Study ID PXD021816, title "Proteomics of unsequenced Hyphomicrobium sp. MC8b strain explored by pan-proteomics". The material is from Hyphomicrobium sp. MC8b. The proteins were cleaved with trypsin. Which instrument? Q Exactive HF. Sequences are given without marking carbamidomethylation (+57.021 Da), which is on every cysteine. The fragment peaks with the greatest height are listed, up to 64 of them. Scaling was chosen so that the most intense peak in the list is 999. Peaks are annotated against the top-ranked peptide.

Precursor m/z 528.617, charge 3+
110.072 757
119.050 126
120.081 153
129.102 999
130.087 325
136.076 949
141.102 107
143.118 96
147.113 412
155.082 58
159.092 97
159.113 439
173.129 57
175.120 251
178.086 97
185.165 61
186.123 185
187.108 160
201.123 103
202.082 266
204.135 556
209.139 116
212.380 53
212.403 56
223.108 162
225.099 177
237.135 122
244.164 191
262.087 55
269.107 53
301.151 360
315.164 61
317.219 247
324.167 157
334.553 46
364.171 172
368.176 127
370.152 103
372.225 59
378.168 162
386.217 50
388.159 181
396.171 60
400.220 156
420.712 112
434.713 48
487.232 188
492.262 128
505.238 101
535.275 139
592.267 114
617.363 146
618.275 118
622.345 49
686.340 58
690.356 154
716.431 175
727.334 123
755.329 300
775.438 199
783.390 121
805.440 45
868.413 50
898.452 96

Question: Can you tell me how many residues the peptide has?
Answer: Residues: 14.

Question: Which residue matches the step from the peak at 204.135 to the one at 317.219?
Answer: The gap equals 113.084 and corresponds to leucine or isoleucine (L/I), which has a residue mass of 113.084.

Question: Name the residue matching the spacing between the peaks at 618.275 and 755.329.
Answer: A gap of 137.054 fits histidine (H), residue mass 137.059.

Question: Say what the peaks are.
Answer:
  147.113 y(1)
  204.135 y(2)
  317.219 y(3)
  159.113 y(3)(2+)
  617.363 y(6)
  716.431 y(7)
  388.159 b(3)
  487.232 b(4)
  618.275 b(5)
  755.329 b(6)
  378.168 b(6)(2+)
  868.413 b(7)
  434.713 b(7)(2+)
  129.102 y(1)-H2O
  130.087 y(1)-NH3
  186.123 y(2)-H2O
  187.108 y(2)-NH3
  370.152 b(3)-H2O
  223.108 a(2)
  727.334 a(6)
  202.082 SN internal
  209.139 HV-CO internal
  225.099 SH internal
  237.135 HV internal
  269.107 MH internal
  301.151 VSN internal
  324.167 SHV internal
  368.176 HVM internal
  400.220 VSNV internal
  110.072 H immonium
  136.076 Y immonium

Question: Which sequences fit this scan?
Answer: YSHVMHIVSNVIGK (prob. 0.99)

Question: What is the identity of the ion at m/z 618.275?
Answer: The peak at m/z 618.275 is the ion b(5), which here means the first 5 residues (YSHVM), charge 1+.

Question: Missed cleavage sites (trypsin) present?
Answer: No.

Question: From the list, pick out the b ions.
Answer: b3, b4, b5, b6 and b7.